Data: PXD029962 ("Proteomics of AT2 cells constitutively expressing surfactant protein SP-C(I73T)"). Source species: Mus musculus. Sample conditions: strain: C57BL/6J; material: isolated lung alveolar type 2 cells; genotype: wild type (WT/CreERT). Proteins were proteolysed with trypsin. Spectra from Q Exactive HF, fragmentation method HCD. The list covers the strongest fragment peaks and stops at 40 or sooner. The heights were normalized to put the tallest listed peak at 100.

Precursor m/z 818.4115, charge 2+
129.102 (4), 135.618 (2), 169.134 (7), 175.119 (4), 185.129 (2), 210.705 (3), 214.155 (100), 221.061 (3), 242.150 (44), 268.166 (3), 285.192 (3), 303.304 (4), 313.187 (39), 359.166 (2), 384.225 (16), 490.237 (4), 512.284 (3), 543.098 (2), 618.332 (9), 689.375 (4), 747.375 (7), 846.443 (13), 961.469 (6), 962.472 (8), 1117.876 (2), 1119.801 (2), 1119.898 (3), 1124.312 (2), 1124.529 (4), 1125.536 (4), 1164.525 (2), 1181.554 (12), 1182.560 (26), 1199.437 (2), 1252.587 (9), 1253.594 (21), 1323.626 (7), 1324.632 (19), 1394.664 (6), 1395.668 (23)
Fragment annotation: 175.119 y(1), 185.129 internal-LA, 214.155 a(2), 242.150 b(2), 285.192 a(3), 313.187 b(3), 359.166 y(3)-NH3, 384.225 b(4), 490.237 y(4), 512.284 b(6), 618.332 y(5), 747.375 y(6), 846.443 y(7), 961.469 y(8), 1124.529 y(9), 1125.536 y(9) 13C, 1164.525 y(10)-NH3, 1181.554 y(10), 1252.587 y(11), 1323.626 y(12), 1394.664 y(13)
Plausible peptides:
#1 [+57.0215]-ALAAAGYDVEKNNSR (0.75)
Neutral mass: 1634.808 Da